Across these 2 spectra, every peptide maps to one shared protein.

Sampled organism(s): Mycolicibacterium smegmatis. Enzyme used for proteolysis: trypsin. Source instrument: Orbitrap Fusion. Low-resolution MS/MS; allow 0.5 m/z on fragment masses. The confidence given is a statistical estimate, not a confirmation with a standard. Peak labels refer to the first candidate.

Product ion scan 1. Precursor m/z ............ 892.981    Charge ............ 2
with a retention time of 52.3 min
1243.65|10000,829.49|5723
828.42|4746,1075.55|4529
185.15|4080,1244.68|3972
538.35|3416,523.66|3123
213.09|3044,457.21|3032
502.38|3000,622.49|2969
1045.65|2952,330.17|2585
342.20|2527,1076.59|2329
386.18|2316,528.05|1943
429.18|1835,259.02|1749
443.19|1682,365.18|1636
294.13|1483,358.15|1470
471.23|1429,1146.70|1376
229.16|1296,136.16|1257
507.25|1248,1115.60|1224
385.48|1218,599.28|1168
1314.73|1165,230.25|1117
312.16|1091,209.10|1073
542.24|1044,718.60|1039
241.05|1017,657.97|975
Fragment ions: 502.38 (y4); 1075.55 (y9); 538.35 (y9++); 1146.70 (y10); 1243.65 (y11); 622.49 (y11++); 1314.73 (y12); 657.97 (y12++); 213.09 (b2); 342.20 (b3); 471.23 (b4); 542.24 (b5); 599.28 (y5-H2O); 185.15 (a2); 443.19 (a4); 1076.59 (y9 13C); 1244.68 (y11 13C)
Best candidate: LVEEAPAPFLTDAQRK, 99%

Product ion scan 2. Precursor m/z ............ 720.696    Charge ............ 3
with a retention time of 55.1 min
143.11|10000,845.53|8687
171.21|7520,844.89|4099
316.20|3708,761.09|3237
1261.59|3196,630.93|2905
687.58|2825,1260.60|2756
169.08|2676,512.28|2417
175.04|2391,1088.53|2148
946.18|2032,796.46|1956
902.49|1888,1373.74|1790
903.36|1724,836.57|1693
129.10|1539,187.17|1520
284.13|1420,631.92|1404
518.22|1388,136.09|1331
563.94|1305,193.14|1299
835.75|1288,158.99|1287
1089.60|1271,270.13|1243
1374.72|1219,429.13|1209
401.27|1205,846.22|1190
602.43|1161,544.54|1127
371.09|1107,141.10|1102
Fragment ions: 175.04 (y1); 512.28 (y4); 902.49 (y7); 1088.53 (y9); 602.43 (y10++); 1260.60 (y11); 630.93 (y11++); 1373.74 (y12); 687.58 (y12++); 761.09 (y13++); 796.46 (y14++); 844.89 (y15++); 563.94 (y15+++); 946.18 (y17++); 171.21 (b2); 270.13 (b3); 143.11 (a2); 1089.60 (y9 13C); 1374.72 (y12 13C)
Best candidate: AVVSDPAFIGDGEKFDVHTR, 99%

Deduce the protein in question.
Biotin-dependent acyl-coenzyme A carboxylase alpha3 subunit (accA3, I7G6G9).

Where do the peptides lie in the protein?
LVEEAPAPFLTDAQRK (245-260), AVVSDPAFIGDGEKFDVHTR (430-449).

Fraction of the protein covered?
Coverage 6% (36/598 residues).